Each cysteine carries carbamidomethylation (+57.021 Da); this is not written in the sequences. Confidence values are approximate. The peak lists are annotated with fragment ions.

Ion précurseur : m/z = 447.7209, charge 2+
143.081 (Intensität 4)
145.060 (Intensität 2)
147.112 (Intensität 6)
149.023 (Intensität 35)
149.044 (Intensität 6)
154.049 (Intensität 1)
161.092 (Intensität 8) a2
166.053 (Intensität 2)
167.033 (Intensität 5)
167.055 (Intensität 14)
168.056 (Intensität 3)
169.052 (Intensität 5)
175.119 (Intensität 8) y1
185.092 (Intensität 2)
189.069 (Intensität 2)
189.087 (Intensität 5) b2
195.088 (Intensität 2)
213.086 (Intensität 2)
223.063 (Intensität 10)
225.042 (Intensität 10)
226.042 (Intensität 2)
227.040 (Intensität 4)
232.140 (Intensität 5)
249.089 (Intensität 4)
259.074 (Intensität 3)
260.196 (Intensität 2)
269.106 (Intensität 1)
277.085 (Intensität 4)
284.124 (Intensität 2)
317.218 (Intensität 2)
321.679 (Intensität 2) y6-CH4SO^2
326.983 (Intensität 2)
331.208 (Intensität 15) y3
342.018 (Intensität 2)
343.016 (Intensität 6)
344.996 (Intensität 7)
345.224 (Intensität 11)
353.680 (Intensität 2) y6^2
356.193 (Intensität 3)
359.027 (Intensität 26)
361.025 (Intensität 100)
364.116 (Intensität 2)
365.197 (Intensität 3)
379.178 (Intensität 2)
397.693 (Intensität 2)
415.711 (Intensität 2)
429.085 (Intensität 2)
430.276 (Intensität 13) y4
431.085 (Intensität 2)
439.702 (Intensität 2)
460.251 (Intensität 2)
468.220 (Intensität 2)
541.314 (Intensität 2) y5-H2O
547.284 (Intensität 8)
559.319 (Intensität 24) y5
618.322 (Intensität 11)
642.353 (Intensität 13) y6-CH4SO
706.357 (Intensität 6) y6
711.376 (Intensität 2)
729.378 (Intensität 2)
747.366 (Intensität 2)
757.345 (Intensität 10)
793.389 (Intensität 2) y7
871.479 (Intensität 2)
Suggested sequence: TSM[Oxidation]EVGVR
ID confidence: 99%
Formula: C35H63N11O14S; Calculated monoisotopic mass: 893.4277 Da; Matched intensity: 22%; Backbone bonds with an ion: 6 of 7; Observed mass: 893.427 Da; Order not shown by the fragments: G6-V7
Likely interfering peptide: M[Oxidation]EASDLGR, charge 2, m/z 447.70; its peaks: y2 232.14 | b2 277.09 | y3 345.22 | y4 460.25 | y5 547.28 | y6 618.32 | y7 747.37

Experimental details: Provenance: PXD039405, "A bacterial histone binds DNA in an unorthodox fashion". Experimental condition: organism: Bdellovibrio bacteriovorus; material: cells; extract: whole cell extract; method: Q Exactive, HCD, 120 min gradient. Proteins were cut into peptides with trypsin. Precursors were fragmented using HCD.